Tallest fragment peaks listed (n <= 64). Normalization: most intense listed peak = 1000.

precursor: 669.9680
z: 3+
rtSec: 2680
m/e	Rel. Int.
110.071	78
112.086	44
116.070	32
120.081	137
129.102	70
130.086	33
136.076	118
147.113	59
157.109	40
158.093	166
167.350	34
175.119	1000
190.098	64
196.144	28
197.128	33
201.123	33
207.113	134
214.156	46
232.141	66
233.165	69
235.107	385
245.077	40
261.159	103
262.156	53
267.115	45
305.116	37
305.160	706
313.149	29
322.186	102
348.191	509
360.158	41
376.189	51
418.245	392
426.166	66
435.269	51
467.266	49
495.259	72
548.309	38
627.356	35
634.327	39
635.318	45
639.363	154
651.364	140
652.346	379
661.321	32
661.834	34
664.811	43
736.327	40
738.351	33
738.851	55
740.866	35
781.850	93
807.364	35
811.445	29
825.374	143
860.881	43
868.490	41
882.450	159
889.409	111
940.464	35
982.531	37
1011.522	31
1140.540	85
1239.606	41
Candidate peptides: {"ETGASSFLC[Carbamidomethyl]RYPEYDGR": "99%"}
Modifications: carbamidomethylation on C9
Mass error: +1.5 ppm
Intensity explained: 38%
Observed mass: 2006.882 Da
Order not fixed by the main ion series: E1-T2, L8-Y11, P12-D15
Fragment matches:
| m/z | ion |
|---|---|
| 112.09 | imm R-NH3 |
| 120.08 | imm F |
| 136.08 | imm Y |
| 157.11 | y1-H2O |
| 158.09 | y1-NH3 |
| 175.12 | y1 |
| 232.14 | y2 |
| 348.19 | int(SFL) |
| 360.16 | y6-NH3^2 |
| 664.81 | y10^2 |
| 736.33 | y6 |
| 738.35 | y11^2 |
| 738.85 | y11^2 13C |
| 781.85 | y12^2 |
| 825.37 | y13^2 |
| 860.88 | y14^2 |
| 889.41 | y15^2 |

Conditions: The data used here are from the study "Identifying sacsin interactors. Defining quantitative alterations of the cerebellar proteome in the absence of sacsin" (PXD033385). The study's record names Homo sapiens and Mus musculus. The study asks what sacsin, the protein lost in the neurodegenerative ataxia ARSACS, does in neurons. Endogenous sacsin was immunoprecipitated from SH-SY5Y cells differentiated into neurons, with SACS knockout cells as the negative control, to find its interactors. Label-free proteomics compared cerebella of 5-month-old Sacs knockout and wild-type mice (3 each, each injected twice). Sample conditions: strain: C57BL/6; material: cerebellum; genotype: Sacs knockout; extract: whole tissue lysate (8 M urea); method: Orbitrap Exploris 480. Cleaved with trypsin. Fragmentation used: HCD.